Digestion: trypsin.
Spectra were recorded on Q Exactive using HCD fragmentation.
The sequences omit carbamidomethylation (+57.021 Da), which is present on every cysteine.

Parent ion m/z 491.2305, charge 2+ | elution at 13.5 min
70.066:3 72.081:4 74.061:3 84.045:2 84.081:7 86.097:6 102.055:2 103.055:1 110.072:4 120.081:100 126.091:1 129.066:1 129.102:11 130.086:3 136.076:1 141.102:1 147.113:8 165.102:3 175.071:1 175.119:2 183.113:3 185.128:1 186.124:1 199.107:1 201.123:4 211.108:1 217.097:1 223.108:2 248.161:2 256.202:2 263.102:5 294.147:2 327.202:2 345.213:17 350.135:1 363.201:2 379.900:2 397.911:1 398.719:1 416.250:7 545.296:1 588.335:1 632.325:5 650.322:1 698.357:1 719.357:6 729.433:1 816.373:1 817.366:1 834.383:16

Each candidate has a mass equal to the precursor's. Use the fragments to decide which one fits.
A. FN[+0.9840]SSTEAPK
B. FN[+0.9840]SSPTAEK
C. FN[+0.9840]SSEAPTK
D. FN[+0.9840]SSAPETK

FN[+0.9840]SSEAPTK, option C.

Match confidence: very strong, 99%
Peak annotations:
ion	m/z
F immonium	120.081
y3	345.213
y8	834.383
y1-18	129.102
y1	147.113
K-17 immonium	84.081
y4	416.250
y7	719.357
y6	632.325
b2	263.102
y1-17	130.086
P immonium	70.066
T immonium	74.061
y2	248.161
E immonium	102.055
y3-18	327.202
E-18 immonium	84.045
y8-18	816.373
int. SS	175.071
int. PT	199.107
y5	545.296
b3	350.135